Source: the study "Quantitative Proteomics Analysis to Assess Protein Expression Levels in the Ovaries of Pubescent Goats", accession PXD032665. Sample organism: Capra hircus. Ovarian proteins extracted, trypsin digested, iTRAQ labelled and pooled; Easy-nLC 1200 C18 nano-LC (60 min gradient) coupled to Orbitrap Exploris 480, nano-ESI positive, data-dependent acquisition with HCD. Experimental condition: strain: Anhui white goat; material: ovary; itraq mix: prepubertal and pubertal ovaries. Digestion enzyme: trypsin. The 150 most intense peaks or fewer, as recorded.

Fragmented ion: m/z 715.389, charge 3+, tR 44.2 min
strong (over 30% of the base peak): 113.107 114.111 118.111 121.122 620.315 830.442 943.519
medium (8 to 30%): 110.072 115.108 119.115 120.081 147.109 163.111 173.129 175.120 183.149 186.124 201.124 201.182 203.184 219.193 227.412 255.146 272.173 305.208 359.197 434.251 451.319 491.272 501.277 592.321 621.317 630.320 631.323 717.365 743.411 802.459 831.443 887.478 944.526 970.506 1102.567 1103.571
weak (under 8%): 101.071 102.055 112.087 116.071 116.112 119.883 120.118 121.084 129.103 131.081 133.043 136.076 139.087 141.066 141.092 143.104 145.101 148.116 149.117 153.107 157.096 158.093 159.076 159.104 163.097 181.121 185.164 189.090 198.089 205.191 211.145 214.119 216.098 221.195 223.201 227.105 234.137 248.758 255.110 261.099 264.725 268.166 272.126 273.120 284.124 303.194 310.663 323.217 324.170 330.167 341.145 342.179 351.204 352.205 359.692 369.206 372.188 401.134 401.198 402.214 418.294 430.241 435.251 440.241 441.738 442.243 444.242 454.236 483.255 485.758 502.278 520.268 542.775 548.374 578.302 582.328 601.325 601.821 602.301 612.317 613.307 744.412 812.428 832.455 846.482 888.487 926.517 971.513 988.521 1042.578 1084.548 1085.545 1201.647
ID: (+304.21)-EGEPIGTNVISIEAASPR 99%
Chemical formula: C85[13C]7H154N25[15N]O32 | Bonds covered: 16 of 17 | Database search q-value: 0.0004 | Observed mass: 2143.145 Da | Order not shown by the fragments: I10-S11
Fragment assignments:
- b3, 620.315
- b5, 830.442
- reporter, 113.107
- reporter, 114.111
- reporter, 118.111
- y9, 943.519
- reporter, 121.122
- b5 isotope, 831.443
- reporter, 115.108
- y5, 501.277
- reporter, 119.115
- b1, 434.251
- y6, 630.320
- b8, 1102.567
- b3 isotope, 621.317
- y2-17, 255.146
- y9 isotope, 944.526
- y7, 743.411
- y3, 359.197
- internal PI-28, 183.149
- y2, 272.173
- b2, 491.272
- b4, 717.365
- b8 isotope, 1103.571
- b6, 887.478
- y1, 175.120
- internal NV-28, 186.124
- a3, 592.321
- y6 isotope, 631.323
- a5, 802.459
- b7-18, 970.506
- internal IS, 201.124
- internal IS-28, 173.129
- internal TN, 216.098
- y4, 430.241
- internal GTN, 273.120
- b7, 988.521
- internal GT, 159.076
- internal GT-18, 141.066
- y7 isotope, 744.412
- internal GTN-18, 255.110
- Imm-E, 102.055
- b8-18, 1084.548
- b6 isotope, 888.487
- y5 isotope, 502.278
- internal PIGTN, 483.255
- internal PI, 211.145
- y8-18, 812.428
- y3-17, 342.179
- b1 isotope, 435.251
- reporter, 116.112
- b8-18 isotope, 1085.545
- b7-18 isotope, 971.513
- internal PIG, 268.166
- Imm-R-17, 112.087
- b9, 1201.647
- internal PIGTNV, 582.328
- internal GTNV, 372.188
- internal NV, 214.119
- y1-17, 158.093
- b3-18, 602.301
- y10, 1042.578
- internal GEP, 284.124
- y6-18, 612.317
- internal SIE, 330.167
- internal GT-28, 131.081
- reporter, 120.118
- internal EAA, 272.126